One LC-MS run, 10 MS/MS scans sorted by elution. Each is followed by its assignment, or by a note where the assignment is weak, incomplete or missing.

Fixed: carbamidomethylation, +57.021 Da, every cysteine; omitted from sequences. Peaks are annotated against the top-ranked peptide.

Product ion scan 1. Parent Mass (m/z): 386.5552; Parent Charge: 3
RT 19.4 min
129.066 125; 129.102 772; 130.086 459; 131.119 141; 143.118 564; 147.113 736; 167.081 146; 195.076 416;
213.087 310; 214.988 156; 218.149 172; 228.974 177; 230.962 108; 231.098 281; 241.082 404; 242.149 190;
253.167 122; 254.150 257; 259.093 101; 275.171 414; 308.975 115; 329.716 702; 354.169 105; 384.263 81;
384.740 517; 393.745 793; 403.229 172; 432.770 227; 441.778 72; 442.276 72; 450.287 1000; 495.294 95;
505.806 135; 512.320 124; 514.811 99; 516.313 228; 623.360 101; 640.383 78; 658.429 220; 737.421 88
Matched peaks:
| m/z | ion |
|---|---|
| 147.113 | y1 |
| 218.149 | y2 |
| 275.171 | y3 |
| 403.229 | y4 |
| 516.313 | y5 |
| 658.429 | y6 |
| 329.716 | y6²⁺ |
| 393.745 | y7²⁺ |
| 450.287 | y8²⁺ |
| 514.811 | y9²⁺ |
| 259.093 | b2 |
| 129.102 | y1-H2O |
| 130.086 | y1-NH3 |
| 441.778 | y8-NH3²⁺ |
| 505.806 | y9-H2O²⁺ |
| 241.082 | b2-H2O |
| 354.169 | b3-H2O |
| 737.421 | b6-H2O |
| 231.098 | a2 |
| 129.066 | internal GA |
| 242.149 | internal LQ |
| 384.263 | internal LQK[Methyl] |
| 512.320 | internal QK[Methyl]LQ |
| 442.276 | y8-NH3²⁺ iso1 |
Best candidate: EELQK[Methyl]LQGAK
Reliability: 90%
Other candidates: -
Modifications: methylation on K5
Bond coverage: 9 of 9
Precursor neutral mass: 1156.644 Da

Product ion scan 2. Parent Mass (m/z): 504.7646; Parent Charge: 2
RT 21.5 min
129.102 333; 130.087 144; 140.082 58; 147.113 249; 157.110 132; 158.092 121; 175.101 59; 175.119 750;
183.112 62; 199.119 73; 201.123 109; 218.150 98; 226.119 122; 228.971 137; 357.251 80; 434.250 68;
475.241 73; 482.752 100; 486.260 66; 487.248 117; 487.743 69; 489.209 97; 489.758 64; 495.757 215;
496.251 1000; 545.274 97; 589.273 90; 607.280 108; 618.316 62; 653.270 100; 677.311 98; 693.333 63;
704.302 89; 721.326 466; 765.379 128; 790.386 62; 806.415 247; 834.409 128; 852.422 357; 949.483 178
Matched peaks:
| m/z | ion |
|---|---|
| 175.119 | y1 |
| 618.316 | y5 |
| 765.379 | y6 |
| 852.422 | y7 |
| 607.280 | b5 |
| 721.326 | b6 |
| 834.409 | b7 |
| 157.110 | y1-H2O |
| 158.092 | y1-NH3 |
| 486.260 | y4-NH3 |
| 489.209 | b4-NH3 |
| 589.273 | b5-H2O |
| 704.302 | b6-NH3 |
| 693.333 | a6 |
| 806.415 | a7 |
| 495.757 | precursor-H2O²⁺ |
| 496.251 | precursor-NH3²⁺ |
Best candidate: RSFDTNIR
Reliability: 99%
Other candidates: -
Modifications: none
Bond coverage: 6 of 7
Precursor neutral mass: 1007.515 Da
Specificity: one end was not made by the enzyme

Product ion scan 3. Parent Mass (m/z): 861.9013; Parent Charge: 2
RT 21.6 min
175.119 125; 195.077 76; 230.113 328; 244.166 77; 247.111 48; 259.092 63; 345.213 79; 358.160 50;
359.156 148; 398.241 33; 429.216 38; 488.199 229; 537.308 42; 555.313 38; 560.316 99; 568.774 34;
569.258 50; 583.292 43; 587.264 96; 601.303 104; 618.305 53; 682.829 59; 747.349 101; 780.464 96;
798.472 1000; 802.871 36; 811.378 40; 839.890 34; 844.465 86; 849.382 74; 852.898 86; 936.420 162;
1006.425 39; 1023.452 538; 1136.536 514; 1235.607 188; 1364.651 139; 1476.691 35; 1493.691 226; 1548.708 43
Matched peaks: none
Best candidate: no peptide assigned
Precursor neutral mass: 1721.788 Da

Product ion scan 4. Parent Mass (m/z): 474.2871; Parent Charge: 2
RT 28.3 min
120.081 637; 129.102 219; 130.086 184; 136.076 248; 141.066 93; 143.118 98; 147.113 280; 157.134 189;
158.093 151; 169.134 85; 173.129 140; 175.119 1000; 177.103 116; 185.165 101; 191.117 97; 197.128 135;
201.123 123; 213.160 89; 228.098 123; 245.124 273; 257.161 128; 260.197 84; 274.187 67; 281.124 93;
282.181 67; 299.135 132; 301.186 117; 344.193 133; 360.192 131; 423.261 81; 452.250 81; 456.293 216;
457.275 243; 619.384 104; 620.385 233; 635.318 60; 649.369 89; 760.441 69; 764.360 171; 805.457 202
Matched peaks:
| m/z | ion |
|---|---|
| 175.119 | y1 |
| 649.369 | y5 |
| 805.457 | y7 |
| 158.093 | y1-NH3 |
| 282.181 | b3-NH3 |
| 120.081 | immonium F |
Best candidate: K[Methyl]GVIVFDR
Reliability: 40%
Other candidates: -
Precursor neutral mass: 946.560 Da

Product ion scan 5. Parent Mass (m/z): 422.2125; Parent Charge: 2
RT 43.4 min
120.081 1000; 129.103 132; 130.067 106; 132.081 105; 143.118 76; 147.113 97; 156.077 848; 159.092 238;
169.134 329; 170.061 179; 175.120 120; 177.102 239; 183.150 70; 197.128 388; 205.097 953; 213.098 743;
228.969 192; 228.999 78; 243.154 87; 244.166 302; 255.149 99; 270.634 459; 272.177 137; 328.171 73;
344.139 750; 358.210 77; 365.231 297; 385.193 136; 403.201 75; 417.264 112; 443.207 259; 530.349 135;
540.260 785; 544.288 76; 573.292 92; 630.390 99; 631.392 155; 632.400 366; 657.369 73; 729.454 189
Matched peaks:
| m/z | ion |
|---|---|
| 156.077 | y1 |
| 213.098 | y2 |
| 344.139 | y3 |
| 443.207 | y4 |
| 540.260 | y5 |
| 270.634 | y5²⁺ |
| 205.097 | b2 |
| 177.102 | a2 |
| 169.134 | internal VP-CO |
| 197.128 | internal VP |
| 328.171 | internal PVM |
| 385.193 | internal PVMG |
| 120.081 | immonium F |
Best candidate: FGVPVMGH
Reliability: 99%
Other candidates: -
Modifications: none
Bond coverage: 6 of 7
Precursor neutral mass: 842.410 Da
Specificity: one end was not made by the enzyme

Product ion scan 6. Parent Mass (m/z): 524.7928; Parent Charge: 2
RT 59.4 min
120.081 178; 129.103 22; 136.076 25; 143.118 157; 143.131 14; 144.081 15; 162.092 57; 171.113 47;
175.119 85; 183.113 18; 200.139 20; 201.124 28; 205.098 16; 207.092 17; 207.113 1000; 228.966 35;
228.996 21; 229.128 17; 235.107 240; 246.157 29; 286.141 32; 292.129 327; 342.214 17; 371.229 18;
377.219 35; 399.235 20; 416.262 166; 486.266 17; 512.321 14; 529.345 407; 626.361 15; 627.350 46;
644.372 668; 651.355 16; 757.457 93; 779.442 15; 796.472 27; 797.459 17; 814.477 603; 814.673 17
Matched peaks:
| m/z | ion |
|---|---|
| 175.119 | y1 |
| 246.157 | y2 |
| 416.262 | y4 |
| 529.345 | y5 |
| 644.372 | y6 |
| 757.457 | y7 |
| 814.477 | y8 |
| 235.107 | b2 |
| 292.129 | b3 |
| 229.128 | y2-NH3 |
| 342.214 | y3-NH3 |
| 399.235 | y4-NH3 |
| 512.321 | y5-NH3 |
| 627.350 | y6-NH3 |
| 207.113 | a2 |
| 143.118 | internal GI-CO |
| 171.113 | internal GI |
| 205.098 | internal FG |
| 286.141 | internal GIN[Deamidated] |
| 120.081 | immonium F |
Best candidate: SFGIN[Deamidated]LGLAR
Reliability: 99%
Other candidates: -
Modifications: deamidation on N5
Bond coverage: 7 of 9
Precursor neutral mass: 1047.571 Da

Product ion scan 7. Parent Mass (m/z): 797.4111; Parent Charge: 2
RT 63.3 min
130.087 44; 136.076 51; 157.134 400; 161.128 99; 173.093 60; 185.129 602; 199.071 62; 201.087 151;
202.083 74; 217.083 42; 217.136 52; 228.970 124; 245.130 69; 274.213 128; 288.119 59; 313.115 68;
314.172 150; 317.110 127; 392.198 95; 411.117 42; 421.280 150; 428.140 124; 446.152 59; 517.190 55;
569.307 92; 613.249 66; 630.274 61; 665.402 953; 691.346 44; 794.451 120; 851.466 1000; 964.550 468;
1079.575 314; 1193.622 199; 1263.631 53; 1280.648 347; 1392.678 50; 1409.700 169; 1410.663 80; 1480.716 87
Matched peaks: none
Best candidate: none found
Precursor neutral mass: 1592.808 Da

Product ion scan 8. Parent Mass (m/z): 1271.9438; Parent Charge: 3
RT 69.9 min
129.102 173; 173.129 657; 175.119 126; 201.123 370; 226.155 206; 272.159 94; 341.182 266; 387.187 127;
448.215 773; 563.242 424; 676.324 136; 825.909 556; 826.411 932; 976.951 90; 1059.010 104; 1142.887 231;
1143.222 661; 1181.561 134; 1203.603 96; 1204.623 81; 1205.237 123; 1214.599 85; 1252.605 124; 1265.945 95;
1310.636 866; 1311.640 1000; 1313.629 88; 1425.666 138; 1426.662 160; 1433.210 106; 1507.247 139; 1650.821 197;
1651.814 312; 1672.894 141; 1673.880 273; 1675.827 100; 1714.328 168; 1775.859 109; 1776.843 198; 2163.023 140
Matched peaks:
| m/z | ion |
|---|---|
| 175.119 | y1 |
| 448.215 | y4 |
| 563.242 | y5 |
| 676.324 | y6 |
| 1310.636 | y12 |
| 1425.666 | y13 |
| 1650.821 | y15 |
| 825.909 | y15²⁺ |
| 1203.603 | y22²⁺ |
| 201.123 | b2 |
| 272.159 | b3 |
| 387.187 | b4 |
| 173.129 | a2 |
| 226.155 | internal PK |
| 341.182 | internal DPK |
| 826.411 | y15²⁺ iso1 |
| 1311.640 | y12 iso1 |
| 1426.662 | y13 iso1 |
| 1651.814 | y15 iso1 |
Best candidate: SIADPTSEFSQDKLVEIGEDPKDPGGYFIIN[Deamidated]GSER isolated at M+2
Reliability: 75%
Other candidates: -
Precursor neutral mass: 3812.810 Da (M+2 peak)

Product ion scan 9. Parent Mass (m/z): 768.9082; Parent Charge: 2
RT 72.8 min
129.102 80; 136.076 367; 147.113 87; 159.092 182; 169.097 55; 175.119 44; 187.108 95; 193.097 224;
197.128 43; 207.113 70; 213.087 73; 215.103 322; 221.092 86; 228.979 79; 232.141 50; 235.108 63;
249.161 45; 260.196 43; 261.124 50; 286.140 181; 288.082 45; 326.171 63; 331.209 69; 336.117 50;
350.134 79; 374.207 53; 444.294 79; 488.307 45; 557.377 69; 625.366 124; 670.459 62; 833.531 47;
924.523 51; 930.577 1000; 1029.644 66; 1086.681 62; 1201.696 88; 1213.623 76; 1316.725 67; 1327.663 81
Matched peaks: none
Best candidate: unknown
Precursor neutral mass: 1535.802 Da

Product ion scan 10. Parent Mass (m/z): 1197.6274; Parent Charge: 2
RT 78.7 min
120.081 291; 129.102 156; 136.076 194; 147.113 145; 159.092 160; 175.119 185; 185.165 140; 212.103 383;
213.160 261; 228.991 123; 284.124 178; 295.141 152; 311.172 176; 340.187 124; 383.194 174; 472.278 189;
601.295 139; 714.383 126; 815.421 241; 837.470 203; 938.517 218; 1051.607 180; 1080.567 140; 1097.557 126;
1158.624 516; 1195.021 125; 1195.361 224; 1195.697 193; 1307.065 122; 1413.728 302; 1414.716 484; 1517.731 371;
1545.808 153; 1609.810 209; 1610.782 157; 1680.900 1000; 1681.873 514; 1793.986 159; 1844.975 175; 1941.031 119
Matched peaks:
| m/z | ion |
|---|---|
| 147.113 | y1 |
| 1097.557 | y9 |
| 1609.810 | y15 |
| 213.160 | b2 |
| 129.102 | y1-H2O |
| 1545.808 | y15-CH4SO |
| 185.165 | a2 |
| 136.076 | immonium Y |
Best candidate: VLVAGACIGAAEAILEM[Oxidation]GLEYVK isolated at M+1
Reliability: 60%
Other candidates: -
Precursor neutral mass: 2393.240 Da (M+1 peak)

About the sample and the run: Proteins were subjected to digestion with trypsin. Fragment spectra were generated by HCD and measured on Orbitrap Exploris 480.